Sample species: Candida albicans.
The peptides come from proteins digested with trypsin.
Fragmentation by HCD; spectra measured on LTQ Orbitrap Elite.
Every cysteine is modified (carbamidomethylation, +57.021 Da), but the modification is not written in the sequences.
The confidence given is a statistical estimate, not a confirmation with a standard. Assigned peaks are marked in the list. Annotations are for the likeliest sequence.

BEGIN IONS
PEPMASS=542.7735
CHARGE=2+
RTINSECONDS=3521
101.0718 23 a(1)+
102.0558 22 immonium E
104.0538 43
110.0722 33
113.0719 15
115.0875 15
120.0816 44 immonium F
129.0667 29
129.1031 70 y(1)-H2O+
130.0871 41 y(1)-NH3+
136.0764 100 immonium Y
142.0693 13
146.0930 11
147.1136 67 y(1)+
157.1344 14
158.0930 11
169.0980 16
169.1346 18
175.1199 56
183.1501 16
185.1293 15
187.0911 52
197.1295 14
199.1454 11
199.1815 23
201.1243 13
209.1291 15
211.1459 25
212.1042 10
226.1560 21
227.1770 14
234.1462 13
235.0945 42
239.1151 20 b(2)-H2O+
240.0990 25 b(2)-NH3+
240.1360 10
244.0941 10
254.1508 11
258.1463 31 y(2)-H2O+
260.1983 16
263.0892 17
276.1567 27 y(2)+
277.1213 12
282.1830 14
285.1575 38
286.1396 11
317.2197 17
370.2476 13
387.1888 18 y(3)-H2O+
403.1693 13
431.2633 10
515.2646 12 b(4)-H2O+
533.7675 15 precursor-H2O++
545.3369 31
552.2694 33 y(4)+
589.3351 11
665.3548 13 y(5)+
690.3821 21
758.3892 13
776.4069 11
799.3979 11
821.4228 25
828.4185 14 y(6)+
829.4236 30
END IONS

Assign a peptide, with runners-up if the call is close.
#1 QQYLFEEK | 0.99
Probable second peptide in the scan: MMMTSGQAVK, charge 2, m/z 542.26; its peaks: b(2)+ 263.0892, y(3)+ 317.2197, y(6)+ 589.3351, y(7)+ 690.3821, y(8)+ 821.4228